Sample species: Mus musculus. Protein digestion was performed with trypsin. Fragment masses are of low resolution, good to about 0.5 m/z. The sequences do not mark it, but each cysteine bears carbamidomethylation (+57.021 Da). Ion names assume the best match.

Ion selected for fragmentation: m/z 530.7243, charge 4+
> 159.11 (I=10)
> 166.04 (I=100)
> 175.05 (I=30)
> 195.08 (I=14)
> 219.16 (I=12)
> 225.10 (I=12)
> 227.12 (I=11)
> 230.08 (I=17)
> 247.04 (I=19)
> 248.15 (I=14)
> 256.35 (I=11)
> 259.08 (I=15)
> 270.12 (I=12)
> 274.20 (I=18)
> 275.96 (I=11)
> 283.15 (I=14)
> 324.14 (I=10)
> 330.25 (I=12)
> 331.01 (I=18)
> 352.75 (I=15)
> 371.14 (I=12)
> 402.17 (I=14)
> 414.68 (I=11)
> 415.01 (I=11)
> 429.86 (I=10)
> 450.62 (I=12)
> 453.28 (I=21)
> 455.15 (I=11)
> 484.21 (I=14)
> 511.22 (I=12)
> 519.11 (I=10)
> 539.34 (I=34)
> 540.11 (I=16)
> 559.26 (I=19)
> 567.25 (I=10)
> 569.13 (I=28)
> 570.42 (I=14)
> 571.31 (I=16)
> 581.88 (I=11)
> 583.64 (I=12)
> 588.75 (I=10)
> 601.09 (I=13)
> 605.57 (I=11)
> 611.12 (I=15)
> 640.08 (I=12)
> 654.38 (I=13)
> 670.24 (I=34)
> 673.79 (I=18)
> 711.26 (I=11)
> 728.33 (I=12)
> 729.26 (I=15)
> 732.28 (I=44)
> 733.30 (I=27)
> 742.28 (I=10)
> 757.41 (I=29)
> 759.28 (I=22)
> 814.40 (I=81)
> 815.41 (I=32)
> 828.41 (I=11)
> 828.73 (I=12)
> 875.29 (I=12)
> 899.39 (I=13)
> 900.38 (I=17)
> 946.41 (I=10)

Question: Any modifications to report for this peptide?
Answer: Yes. Present: oxidation on M9.

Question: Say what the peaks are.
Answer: 175.05 = y1 | 274.20 = y2 | 402.17 = y3 | 539.34 = y4 | 559.26 = y10^2 | 670.24 = y5 | 757.41 = y6 | 828.41 = y7 | 875.29 = b7 | 899.39 = y8

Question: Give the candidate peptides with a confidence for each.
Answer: DCADHFEQM(+15.99)AAASMHQVR, firm